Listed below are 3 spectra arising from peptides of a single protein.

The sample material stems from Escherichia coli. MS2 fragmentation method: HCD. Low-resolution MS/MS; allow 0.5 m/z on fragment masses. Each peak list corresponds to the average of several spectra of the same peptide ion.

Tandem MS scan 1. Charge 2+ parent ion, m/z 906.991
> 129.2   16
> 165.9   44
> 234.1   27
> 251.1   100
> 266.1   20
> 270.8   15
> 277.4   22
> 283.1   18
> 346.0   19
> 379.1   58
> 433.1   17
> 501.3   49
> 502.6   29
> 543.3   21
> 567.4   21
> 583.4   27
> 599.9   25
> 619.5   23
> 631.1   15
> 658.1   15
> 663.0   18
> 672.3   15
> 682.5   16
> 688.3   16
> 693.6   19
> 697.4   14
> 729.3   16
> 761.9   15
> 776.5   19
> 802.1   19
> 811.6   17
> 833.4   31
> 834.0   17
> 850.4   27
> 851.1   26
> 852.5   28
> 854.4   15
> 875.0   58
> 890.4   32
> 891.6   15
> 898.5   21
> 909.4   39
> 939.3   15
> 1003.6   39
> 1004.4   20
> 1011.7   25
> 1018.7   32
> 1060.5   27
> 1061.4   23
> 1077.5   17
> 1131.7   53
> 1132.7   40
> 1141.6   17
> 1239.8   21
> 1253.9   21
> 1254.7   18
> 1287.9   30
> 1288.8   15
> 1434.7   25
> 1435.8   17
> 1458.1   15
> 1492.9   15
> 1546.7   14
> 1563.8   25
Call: IHQFGVAGLGGAGFPTGVK
Assignment confidence: 0.99
Assigned peaks:
* 251.1 = b2
* 379.1 = b3
* 501.3 = y5
* 583.4 = b13(2+) or b5
* 688.3 = y7-NH3
* 776.5 = y8
* 833.4 = y9
* 834.0 = b18(2+)
* 850.4 = y18(2+)
* 890.4 = y10
* 891.6 = y10+i
* 1003.6 = y11
* 1060.5 = y12
* 1061.4 = y12+i
* 1131.7 = y13
* 1132.7 = y13+i
* 1287.9 = y15
* 1288.8 = y15+i
* 1434.7 = y16
* 1435.8 = y16+i

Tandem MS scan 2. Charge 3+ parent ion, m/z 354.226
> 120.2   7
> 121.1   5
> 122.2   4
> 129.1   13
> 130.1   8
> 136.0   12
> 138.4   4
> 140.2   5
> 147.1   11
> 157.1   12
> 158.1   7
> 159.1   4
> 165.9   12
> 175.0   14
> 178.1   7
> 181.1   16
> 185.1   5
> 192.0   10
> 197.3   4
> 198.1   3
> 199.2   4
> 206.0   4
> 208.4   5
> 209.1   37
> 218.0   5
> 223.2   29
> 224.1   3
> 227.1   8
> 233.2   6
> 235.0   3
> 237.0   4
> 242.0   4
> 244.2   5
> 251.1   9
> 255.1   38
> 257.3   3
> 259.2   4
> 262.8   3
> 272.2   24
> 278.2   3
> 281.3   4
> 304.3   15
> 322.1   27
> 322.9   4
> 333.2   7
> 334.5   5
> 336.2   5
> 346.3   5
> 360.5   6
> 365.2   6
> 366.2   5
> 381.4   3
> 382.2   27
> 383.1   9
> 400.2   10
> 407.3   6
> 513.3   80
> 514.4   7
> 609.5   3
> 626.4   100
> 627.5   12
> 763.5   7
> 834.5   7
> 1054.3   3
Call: ILAHILQPR
Assignment confidence: 0.99
Assigned peaks:
* 157.1 = y1-H2O
* 175.0 = y1
* 199.2 = a2
* 209.1 = b2-H2O or b4-H2O(2+)
* 227.1 = b2
* 255.1 = y6(3+) or y2-NH3
* 257.3 = y4(2+)
* 272.2 = y2
* 322.1 = b6-H2O(2+)
* 382.2 = y6(2+) or y3-H2O
* 400.2 = y3
* 513.3 = y4
* 514.4 = y4+i
* 626.4 = y5
* 627.5 = y5+i
* 763.5 = y6
* 834.5 = y7

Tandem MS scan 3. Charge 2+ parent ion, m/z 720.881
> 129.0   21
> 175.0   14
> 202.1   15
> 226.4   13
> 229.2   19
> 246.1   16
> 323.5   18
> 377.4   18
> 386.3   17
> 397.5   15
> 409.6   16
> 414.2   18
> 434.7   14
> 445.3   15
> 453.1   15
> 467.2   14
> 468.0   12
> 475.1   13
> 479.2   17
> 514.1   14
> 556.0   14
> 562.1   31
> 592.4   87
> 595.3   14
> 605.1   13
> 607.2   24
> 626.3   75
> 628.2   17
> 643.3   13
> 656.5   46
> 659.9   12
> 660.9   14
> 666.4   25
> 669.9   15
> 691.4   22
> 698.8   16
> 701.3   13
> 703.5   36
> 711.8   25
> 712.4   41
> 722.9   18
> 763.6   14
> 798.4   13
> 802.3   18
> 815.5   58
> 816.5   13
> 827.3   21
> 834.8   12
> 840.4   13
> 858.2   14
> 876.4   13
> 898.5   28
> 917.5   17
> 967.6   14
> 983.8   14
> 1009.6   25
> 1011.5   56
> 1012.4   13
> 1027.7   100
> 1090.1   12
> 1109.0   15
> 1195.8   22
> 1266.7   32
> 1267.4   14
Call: AGERPDNSAIIAAR
Assignment confidence: 0.99
Assigned peaks:
* 129.0 = b2
* 175.0 = y1
* 246.1 = y2
* 386.3 = a4
* 414.2 = b4
* 592.4 = y11(2+)
* 626.3 = b6
* 701.3 = y7
* 711.8 = prec-H2O(2+)
* 815.5 = y8
* 816.5 = y8+i
* 827.3 = b8
* 898.5 = b9
* 1009.6 = y10-H2O
* 1011.5 = b10
* 1012.4 = b10+i
* 1027.7 = y10
* 1195.8 = b12
* 1266.7 = b13

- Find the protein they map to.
  Ion-translocating oxidoreductase complex subunit C (rsxC, P77611).

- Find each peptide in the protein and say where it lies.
  IHQFGVAGLGGAGFPTGVK (139-157), ILAHILQPR (199-207), AGERPDNSAIIAAR (515-528).

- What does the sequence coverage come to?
  They cover 42 of 740 residues (6%).